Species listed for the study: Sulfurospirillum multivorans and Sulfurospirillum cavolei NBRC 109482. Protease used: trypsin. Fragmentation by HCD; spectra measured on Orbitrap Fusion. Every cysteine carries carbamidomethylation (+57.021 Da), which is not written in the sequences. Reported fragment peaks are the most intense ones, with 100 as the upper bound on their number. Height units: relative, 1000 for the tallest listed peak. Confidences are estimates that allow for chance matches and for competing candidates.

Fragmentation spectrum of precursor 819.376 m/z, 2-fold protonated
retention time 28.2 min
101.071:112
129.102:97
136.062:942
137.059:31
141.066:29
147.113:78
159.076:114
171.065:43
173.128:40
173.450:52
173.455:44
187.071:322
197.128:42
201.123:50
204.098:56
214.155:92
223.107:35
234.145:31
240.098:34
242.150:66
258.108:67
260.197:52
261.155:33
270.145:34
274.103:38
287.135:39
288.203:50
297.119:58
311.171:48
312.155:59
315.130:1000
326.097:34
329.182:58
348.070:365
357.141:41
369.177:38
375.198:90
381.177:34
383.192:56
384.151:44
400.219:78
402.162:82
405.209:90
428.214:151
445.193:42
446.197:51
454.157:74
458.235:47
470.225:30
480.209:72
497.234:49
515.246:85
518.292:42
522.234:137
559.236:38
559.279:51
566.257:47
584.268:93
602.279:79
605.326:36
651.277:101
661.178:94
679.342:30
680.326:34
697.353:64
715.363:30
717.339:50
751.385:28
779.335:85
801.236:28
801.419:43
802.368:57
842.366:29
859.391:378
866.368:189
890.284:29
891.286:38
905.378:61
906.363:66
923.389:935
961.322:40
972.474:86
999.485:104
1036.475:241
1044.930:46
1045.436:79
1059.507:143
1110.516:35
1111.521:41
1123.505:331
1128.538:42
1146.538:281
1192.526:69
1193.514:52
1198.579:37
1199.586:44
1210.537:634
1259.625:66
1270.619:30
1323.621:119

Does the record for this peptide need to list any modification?
Yes. Modification entry: oxidation on M12.

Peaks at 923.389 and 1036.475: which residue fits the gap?
It works out to 113.086, which fits leucine or isoleucine (L/I) (residue mass 113.084).

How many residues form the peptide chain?
Length: 15 residues.

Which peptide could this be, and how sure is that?
GEQISSIGSQEM[Oxidation]NNK
Estimated confidence: near certain
Competing matches: none found

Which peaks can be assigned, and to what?
b3	315.130
y8	923.389
y11	1210.537
y8-CH4SO	859.391
y10	1123.505
b2	187.071
y11-CH4SO	1146.538
y9	1036.475
y7	866.368
b4	428.214
y10-CH4SO	1059.507
y4	522.234
y12	1323.621
a2	159.076
imm(Q)	101.071
y5	651.277
y1-H2O	129.102
b6-H2O	584.268
int. QI-CO	214.155
y3	375.198
y9-CH4SO	972.474
y6	779.335
b5	515.246
int. GSQE	402.162
b6	602.279
y1	147.113
a4	400.219
y11-H2O	1192.526
int. EQ	258.108
y8-NH3	906.363
y12-CH4SO	1259.625
int. QI	242.150
b7-H2O	697.353
y8-H2O	905.378
int. QIS	329.182
b3-H2O	297.119
y7-CH4SO	802.368
y11-NH3	1193.514
int. IS	201.123
y13-H2O²⁺	717.339
b5-H2O	497.234
int. QIS-H2O	311.171
y4-CH4SO	458.235
int. IS-CO	173.128
a3	287.135
int. EQ-H2O	240.098
y2	261.155
b7	715.363

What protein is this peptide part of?
L-asparagine amidohydrolase (ansA, A0AA86AQI4, Sulfurospirillum multivorans), residues 70 to 84.

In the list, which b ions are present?
b2, b3, b4, b5, b6 and b7.

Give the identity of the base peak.
That's b3 at m/z 315.130, in other words the first 3 residues (GEQ), charge 1+.